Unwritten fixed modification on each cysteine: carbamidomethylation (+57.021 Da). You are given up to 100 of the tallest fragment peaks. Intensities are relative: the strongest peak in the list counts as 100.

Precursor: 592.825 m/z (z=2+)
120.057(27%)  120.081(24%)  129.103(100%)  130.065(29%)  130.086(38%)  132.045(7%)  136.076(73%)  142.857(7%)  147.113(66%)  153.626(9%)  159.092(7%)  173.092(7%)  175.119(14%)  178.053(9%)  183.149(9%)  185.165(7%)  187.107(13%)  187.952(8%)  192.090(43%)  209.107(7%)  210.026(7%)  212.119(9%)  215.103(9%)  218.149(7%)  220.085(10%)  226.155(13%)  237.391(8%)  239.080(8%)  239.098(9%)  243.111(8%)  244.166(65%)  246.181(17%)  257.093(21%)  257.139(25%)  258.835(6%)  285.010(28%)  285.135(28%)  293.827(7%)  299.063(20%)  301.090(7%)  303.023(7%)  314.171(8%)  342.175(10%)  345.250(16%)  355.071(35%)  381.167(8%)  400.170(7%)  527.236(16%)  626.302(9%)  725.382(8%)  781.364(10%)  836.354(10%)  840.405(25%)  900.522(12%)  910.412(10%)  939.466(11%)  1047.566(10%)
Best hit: HFNQVVDVVK - high
Mods: none
Monoisotopic mass: 1183.6350 Da
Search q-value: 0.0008
Neutral mass: 1183.635 Da
Residues the ladder does not order: N3-Q4
Assignments:
120.08: imm F
129.10: y1-H2O
130.09: y1-NH3
147.11: y1
246.18: y2
257.14: a2
285.14: b2
314.17: VVD internal
342.18: NQV internal
345.25: y3
381.17: b3-H2O
527.24: b4
626.30: b5
725.38: b6
840.41: b7
900.52: y8
939.47: b8
1047.57: y9

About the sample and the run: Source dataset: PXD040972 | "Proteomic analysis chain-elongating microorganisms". Conditions of this sample: organism: Clostridium kluyveri-dominated enrichment culture; material: cell pellet; medium: mineral medium. Protein digestion was performed with trypsin. Fragmentation: HCD; instrument: Q Exactive.